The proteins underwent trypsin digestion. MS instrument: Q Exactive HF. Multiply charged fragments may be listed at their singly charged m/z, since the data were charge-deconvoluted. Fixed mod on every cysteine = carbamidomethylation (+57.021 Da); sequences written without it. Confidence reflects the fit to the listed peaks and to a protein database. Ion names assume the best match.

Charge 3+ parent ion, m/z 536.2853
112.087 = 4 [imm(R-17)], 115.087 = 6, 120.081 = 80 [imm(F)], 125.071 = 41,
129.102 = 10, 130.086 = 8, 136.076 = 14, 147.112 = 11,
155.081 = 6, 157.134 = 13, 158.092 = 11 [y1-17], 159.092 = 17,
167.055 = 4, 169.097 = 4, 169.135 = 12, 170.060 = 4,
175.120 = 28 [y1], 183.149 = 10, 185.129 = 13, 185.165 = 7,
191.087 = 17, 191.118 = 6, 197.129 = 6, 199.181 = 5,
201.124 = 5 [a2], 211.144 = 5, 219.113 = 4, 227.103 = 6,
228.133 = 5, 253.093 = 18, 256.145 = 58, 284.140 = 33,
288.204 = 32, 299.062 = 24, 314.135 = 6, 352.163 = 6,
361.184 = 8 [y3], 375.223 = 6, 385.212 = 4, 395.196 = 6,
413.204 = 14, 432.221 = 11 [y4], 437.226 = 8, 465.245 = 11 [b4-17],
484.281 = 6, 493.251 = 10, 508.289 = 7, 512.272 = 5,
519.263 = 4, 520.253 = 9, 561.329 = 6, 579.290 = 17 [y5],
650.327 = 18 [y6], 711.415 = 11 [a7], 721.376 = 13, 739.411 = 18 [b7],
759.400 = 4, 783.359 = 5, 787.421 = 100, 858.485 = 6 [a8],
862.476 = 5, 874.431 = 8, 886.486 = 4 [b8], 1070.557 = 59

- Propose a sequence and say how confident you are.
  1) EVRPGSLFAAFAGER | secure, 99%

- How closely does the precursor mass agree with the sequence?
  By calculation the m/z is 536.2827, which means an error of +4.8 ppm.

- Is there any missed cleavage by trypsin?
  None were missed.

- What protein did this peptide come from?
  UDP-N-acetylmuramoyl-tripeptide--D-alanyl-D-alanine ligase (murF1, A0ABY3Z9R9), residues 37 to 51.